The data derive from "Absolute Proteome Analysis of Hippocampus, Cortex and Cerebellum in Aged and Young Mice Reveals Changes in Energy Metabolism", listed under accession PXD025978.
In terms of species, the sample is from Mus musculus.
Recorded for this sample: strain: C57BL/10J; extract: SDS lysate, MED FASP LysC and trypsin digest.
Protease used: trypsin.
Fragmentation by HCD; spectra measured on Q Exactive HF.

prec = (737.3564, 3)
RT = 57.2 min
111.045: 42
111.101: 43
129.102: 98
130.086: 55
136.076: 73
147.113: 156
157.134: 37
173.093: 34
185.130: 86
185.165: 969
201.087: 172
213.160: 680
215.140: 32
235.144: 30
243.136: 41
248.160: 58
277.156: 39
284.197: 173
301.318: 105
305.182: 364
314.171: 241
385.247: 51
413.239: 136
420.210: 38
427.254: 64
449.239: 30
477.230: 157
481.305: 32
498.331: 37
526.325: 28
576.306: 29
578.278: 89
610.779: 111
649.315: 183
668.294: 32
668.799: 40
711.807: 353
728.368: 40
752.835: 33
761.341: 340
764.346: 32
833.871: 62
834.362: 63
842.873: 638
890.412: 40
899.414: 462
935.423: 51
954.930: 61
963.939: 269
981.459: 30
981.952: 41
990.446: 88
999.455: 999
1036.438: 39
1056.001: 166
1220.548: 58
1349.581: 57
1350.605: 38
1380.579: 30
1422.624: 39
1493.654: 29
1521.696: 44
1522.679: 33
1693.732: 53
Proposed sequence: VLAELYVSDREGNDATGDGTK (99%)
Modifications: none; Monoisotopic mass: 2209.0499 Da; Mass error: -1.1 ppm; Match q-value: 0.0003; Source protein: Asparagine--tRNA ligase, cytoplasmic (Nars1, Q8BP47); Location: 13-33; Organism: Mus musculus; Measured neutral mass: 2209.047 Da
Ion assignments:
129.10	y_1-H2O
130.09	y_1-NH3
136.08	imm(Y)
147.11	y_1
157.13	internal LA-CO
173.09	internal AT
185.13	internal LA
185.17	a_2
201.09	internal AE
213.16	b_2
215.14	internal EL-CO
243.14	internal EL
248.16	y_2
277.16	internal LY
284.20	b_3
305.18	y_3
314.17	internal LAE
385.25	a_4
413.24	b_4
420.21	y_4
427.25	internal LAEL
477.23	y_5
498.33	a_5
526.33	b_5
578.28	y_6
610.78	y_12++
649.32	y_7
668.29	y_13++
668.80	y_13++ iso1
711.81	y_14++
752.84	y_15-NH3++
761.34	y_15++
764.35	y_8
833.87	y_16-H2O++
834.36	y_16-NH3++
842.87	y_16++
890.41	y_17-H2O++
899.41	y_17++
954.93	y_18-H2O++
963.94	y_18++
981.95	b_19++
990.45	y_19-H2O++
999.46	y_19++
1056.00	y_20++
1220.55	y_12